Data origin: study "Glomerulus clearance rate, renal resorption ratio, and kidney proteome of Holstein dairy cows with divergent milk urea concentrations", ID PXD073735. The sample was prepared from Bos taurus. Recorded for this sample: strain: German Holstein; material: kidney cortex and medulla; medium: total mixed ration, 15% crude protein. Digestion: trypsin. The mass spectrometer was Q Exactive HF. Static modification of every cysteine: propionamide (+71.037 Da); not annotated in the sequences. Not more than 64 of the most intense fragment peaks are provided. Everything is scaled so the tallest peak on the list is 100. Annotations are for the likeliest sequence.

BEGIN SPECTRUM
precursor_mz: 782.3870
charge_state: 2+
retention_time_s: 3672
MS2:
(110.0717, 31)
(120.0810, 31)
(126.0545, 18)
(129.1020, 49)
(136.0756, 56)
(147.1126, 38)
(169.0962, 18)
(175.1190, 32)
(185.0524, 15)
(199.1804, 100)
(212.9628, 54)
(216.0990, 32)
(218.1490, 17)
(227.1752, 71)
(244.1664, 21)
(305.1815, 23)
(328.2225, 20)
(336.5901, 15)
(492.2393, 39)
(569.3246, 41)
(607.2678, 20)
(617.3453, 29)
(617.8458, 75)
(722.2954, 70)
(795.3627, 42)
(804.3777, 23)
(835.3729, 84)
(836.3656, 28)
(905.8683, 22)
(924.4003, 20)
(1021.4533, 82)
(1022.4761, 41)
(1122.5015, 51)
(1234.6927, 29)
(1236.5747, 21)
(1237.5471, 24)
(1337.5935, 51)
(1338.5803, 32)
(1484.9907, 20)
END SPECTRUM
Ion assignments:
175.12,y1 +R
492.24,y4 +STE
607.27,y5 +D
722.30,y6 +D
835.37,y7 +L
1021.45,y8 +W
1122.50,y9 +T
1337.59,y11 +TN
227.18,b2 +IL
328.22,b3 +T
199.18,a2
216.10,int(TN)
Hits: {"ILTNTWLDDSTER": "99%"}
Source protein: Epoxide hydrolase 2 (EPHX2, F6QS88)
Position in protein: 147-159
Precursor neutral mass: 1562.759 Da
Peptide ends: one end was not made by the enzyme
Order not shown by the fragments: S10-E12